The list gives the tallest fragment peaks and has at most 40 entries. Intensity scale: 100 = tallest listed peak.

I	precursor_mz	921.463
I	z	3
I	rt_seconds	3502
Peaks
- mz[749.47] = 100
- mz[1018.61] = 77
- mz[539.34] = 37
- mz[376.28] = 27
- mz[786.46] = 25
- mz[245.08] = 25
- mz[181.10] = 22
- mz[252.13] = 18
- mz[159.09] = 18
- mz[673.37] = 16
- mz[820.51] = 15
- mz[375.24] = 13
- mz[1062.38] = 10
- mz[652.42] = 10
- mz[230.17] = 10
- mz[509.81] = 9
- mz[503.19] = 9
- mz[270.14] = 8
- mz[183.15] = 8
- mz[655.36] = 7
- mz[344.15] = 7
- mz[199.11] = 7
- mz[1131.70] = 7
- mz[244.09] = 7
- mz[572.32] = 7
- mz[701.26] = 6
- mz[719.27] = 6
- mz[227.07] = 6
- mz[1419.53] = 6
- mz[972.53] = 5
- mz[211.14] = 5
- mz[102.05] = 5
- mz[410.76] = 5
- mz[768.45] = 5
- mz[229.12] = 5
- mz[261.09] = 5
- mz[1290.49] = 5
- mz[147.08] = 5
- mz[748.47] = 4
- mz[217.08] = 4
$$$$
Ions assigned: 749.47 = y4; 1018.61 = y7; 539.34 = y2; 376.28 = y1; 245.08 = int. DE; 181.10 = int. PT-H2O; 252.13 = int. PTA-H2O; 820.51 = y5; 375.24 = y4^2+; 1062.38 = b9; 652.42 = y3; 230.17 = cleaved tag; 509.81 = y7^2+; 503.19 = b4; 270.14 = int. PTA; 183.15 = int. IP-CO; 344.15 = int. DID; 199.11 = int. PT; 1131.70 = y8; 244.09 = int. EN; 719.27 = b6; 227.07 = int. DE-H2O; 1419.53 = b12; 211.14 = int. IP; 102.05 = imm. E; 410.76 = y5^2+; 229.12 = int. DI; 261.09 = b2; 1290.49 = b11; 217.08 = int. SE
Candidates, best first: {"MENQSENNDIDEVIIPTAPLYK[+229.1629]": "near certain"}
Mods: a TMT 6/10/11-plex tag on K22
Calculated mass: 2761.3683 Da
Intensity explained: 83%
Cleavages seen: 13 of 21
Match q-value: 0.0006
Source protein: Tumor susceptibility gene 101 protein (TSG101, Q99816)
Residues: 305-326
Measured neutral mass: 2761.367 Da

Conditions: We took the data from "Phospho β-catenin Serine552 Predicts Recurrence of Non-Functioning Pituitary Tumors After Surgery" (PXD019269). The origin of the sample is Homo sapiens. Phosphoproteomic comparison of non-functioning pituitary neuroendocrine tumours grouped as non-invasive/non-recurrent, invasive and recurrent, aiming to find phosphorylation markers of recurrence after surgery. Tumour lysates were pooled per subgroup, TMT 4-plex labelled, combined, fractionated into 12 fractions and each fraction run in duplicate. Peptides were generated by digestion with trypsin. Fragment spectra were generated by HCD and measured on LTQ Orbitrap.